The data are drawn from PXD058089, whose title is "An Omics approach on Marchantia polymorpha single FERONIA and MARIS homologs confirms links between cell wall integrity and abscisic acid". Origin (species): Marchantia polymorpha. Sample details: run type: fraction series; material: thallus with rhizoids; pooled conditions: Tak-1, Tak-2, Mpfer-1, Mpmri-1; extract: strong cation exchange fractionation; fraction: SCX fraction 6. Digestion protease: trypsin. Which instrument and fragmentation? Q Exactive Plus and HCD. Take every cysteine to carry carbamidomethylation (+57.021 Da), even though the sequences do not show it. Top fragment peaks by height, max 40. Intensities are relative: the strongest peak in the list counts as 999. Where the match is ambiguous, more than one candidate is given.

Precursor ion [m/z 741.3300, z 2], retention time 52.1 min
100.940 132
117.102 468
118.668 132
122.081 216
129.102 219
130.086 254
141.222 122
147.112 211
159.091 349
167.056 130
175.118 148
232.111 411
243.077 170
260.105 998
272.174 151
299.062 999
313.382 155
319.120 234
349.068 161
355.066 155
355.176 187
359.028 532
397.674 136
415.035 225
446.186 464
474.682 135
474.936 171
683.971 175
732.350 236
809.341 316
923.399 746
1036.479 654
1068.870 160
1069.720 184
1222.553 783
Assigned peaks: 147.112 (y1), 809.341 (y7), 923.399 (y8), 1036.479 (y9), 1222.553 (y10), 260.105 (b2), 446.186 (b3), 129.102 (y1-H2O), 130.086 (y1-NH3), 232.111 (a2), 159.091 (W immonium)
Best candidate: VCWINSEESTEK
Posterior probability: 90%
Modifications: only the fixed ones
Chemical formula: C62H96N16O24S
Precursor mass error: -3.3 ppm
Matched intensity: 50%
Bonds covered: 5 of 11
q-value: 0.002
Species: Marchantia polymorpha
Neutral mass: 1480.645 Da
Order not shown by the fragments: V1-C2, S6-E11